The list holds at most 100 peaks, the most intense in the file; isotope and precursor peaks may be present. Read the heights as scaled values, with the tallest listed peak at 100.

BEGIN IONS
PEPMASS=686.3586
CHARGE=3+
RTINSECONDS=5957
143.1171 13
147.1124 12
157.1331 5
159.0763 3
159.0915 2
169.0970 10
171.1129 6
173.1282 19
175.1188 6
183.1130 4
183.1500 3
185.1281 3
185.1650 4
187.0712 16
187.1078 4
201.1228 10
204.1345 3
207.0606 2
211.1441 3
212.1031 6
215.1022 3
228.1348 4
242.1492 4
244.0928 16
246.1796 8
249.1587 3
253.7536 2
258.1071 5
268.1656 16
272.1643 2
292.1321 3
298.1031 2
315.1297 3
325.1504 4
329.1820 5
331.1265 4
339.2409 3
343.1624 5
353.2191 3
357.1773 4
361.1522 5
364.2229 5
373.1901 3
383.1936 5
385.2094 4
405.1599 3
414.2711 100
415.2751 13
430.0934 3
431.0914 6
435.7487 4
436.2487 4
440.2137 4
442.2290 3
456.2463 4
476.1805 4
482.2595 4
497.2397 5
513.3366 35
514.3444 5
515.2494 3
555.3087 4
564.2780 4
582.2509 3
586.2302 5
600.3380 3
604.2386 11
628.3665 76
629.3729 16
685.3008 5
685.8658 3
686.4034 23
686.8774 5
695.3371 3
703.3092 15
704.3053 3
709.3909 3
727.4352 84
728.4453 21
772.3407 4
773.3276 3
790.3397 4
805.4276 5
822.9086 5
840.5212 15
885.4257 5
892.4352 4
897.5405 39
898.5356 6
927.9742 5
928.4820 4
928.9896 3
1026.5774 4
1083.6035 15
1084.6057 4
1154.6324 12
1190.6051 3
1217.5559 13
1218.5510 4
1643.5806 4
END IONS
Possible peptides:
- GADSC(cam)LVSIAGEGLVDVPAVK (prob. 99%)
Formula: C88H149N23O31S
Precursor mass error: +1.4 ppm
Bonds covered: 16 of 20
Order taken from the database: G1-D3, C5-L6, P18-A19
What each peak is: internal GL-CO = 143.1171; y(1) = 147.1124; internal IA-CO = 157.1331; internal AD-CO = 159.0763; internal PA = 169.0970; internal GL = 171.1129; internal SI-CO = 173.1282; internal SI-H2O = 183.1130; internal IA = 185.1281; internal AD = 187.0712; internal VS = 187.1078; internal SI = 201.1228; internal VD = 215.1022; internal IAG = 242.1492; b(3) = 244.0928; y(2) = 246.1796; internal AGE = 258.1071; internal VPA = 268.1656; internal AGEG = 315.1297; internal SIAG = 329.1820; b(4) = 331.1265; internal GEGL = 357.1773; internal SC(cam)L = 361.1522; y(7)²⁺ = 364.2229; internal C(cam)LV = 373.1901; internal DVPA = 383.1936; internal GLVD = 385.2094; y(4) = 414.2711; y(4) 13C = 415.2751; internal DSC(cam)L = 476.1805; y(5) = 513.3366; y(5) 13C = 514.3444; b(6)-H2O = 586.2302; b(6) = 604.2386; y(6) = 628.3665; y(6) 13C = 629.3729; b(7) = 703.3092; y(7) = 727.4352; y(7) 13C = 728.4453; b(8) = 790.3397; y(8) = 840.5212; b(9)-H2O = 885.4257; y(9) = 897.5405; y(9) 13C = 898.5356; y(10) = 1026.5774; y(11) = 1083.6035; y(11) 13C = 1084.6057; y(12) = 1154.6324; b(13) = 1217.5559; b(13) 13C = 1218.5510

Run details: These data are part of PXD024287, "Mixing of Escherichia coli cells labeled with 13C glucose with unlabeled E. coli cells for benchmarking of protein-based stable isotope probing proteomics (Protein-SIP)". Sample origin: Escherichia coli. The sample: strain: K-12; material: cell pellet; medium: M9 minimal medium with glucose. Peptides were produced with trypsin as the protease. Fragment spectra were generated by HCD and measured on Q Exactive Plus.